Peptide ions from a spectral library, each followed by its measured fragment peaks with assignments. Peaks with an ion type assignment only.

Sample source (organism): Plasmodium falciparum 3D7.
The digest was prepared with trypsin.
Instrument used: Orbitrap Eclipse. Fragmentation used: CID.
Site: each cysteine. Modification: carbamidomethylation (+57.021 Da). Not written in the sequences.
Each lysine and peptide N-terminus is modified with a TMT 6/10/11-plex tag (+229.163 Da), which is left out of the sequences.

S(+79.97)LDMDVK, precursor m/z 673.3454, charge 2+
230.170 13 whole tag
376.276 19 y1
397.169 7 b1
412.276 8 b2-98
457.334 1 y2-18
475.344 100 y2
527.303 57 b3-98
572.361 1 y3-18
590.371 12 y3
658.343 3 b4-98
664.340 23 prec-18^2
703.402 3 y4-18
721.412 61 y4
756.321 4 b4
773.370 63 b5-98
818.428 3 y5-18
836.438 15 y5
853.335 1 b5-18
871.347 38 b5
872.439 7 b6-98
931.514 1 y6-18
949.522 19 y6
970.415 9 b6
Estimated probability: 0.99